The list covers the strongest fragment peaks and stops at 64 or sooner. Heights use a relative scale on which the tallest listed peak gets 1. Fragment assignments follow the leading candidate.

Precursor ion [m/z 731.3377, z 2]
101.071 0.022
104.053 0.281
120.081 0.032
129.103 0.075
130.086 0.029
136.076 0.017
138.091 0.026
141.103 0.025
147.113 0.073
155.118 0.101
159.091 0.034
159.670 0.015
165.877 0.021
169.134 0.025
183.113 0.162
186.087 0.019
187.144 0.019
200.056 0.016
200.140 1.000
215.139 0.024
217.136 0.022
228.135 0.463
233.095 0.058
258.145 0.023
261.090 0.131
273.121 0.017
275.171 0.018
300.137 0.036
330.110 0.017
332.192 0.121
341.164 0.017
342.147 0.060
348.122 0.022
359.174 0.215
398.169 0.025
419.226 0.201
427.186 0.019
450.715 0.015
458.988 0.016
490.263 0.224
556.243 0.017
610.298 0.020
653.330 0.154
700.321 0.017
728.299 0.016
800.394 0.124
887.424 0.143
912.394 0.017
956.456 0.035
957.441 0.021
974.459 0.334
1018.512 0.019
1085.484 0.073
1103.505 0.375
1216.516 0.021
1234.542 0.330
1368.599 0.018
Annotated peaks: 147.113 y1+ +K | 275.171 y2+ +Q | 332.192 y3+ +G | 419.226 y4+ +S | 490.263 y5+ +A | 653.330 y6+ +Y | 800.394 y7+ +F | 887.424 y8+ +S | 974.459 y9+ +S | 1103.505 y10+ +E | 1234.542 y11+ +M | 228.135 b2+ +NL | 359.174 b3+ +M | 129.103 y1-H2O+ | 130.086 y1-NH3+ | 258.145 y2-NH3+ | 956.456 y9-H2O+ | 957.441 y9-NH3+ | 1085.484 y10-H2O+ | 1216.516 y11-H2O+ | 341.164 b3-H2O+ | 342.147 b3-NH3+ | 200.140 a2+ | 186.087 internal GQ | 233.095 internal ME-CO | 261.090 internal ME | 273.121 internal SGQ | 330.110 internal MES-H2O | 348.122 internal MES | 398.169 internal SFY | 101.071 immonium Q | 104.053 immonium M | 120.081 immonium F | 136.076 immonium Y
Shortlist:
1) NLMESSFYASGQK - 0.99
Modified residues: none | Theoretical neutral mass: 1460.6606 Da | Precursor mass error: +0.2 ppm | Intensity explained: 87% | Cleavages seen: 11 of 12 | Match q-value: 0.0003 | Organism: Bacillus amyloliquefaciens | Measured neutral mass: 1460.661 Da

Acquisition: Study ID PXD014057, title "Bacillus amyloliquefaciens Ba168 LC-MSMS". The sample originates from Bacillus amyloliquefaciens. Sample details: strain: Ba168 (CGMCC 6462); material: culture supernatant proteins; medium: inorganic nitrogen medium (glucose, ammonium sulfate); time: 72 h; extract: ammonium sulfate precipitate, tryptic digest. For digestion, trypsin was used. For these measurements the instrument was Q Exactive.